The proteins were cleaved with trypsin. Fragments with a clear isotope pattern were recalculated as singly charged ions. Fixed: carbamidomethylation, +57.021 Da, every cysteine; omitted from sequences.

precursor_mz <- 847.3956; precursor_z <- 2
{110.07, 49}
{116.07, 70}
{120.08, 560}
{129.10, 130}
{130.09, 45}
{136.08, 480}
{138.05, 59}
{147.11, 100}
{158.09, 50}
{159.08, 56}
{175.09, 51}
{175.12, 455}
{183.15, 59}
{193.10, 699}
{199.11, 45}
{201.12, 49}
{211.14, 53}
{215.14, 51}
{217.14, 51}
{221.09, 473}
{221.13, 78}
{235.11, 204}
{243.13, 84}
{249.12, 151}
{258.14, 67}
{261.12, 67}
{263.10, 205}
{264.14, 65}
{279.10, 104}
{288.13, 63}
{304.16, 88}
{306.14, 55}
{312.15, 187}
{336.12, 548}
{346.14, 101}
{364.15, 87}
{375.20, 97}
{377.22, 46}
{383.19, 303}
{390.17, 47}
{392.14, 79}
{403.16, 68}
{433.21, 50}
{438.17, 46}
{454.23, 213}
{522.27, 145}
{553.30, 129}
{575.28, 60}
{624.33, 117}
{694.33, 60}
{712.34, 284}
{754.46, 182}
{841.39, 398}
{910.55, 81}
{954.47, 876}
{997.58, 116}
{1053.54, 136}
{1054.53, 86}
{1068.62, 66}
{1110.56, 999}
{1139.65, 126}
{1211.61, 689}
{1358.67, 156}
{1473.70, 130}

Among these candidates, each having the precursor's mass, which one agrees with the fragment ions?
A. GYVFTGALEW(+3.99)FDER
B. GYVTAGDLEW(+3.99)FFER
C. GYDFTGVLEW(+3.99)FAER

C fits best.

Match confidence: 0.90
Explained peaks: imm(F) 120.08, imm(Y) 136.08, y1-NH3 158.09, internal TG 159.08, y1 175.12, a2 193.10, internal LE-CO 215.14, b2 221.09, internal FT-CO 221.13, internal DF-CO 235.11, internal LE 243.13, internal FT 249.12, internal TGV 258.14, internal DF 263.10, internal YD 279.10, internal FTG-H2O 288.13, y2 304.16, internal FTG 306.14, b3 336.12, internal DFT-H2O 346.14, internal DFT 364.15, y3 375.20, internal LEW(+3.99) 433.21, y4 522.27, y5-H2O 694.33, y5 712.34, y6 841.39, y7 954.47, y8 1053.54, y9 1110.56, y10 1211.61, y11 1358.67, y12 1473.70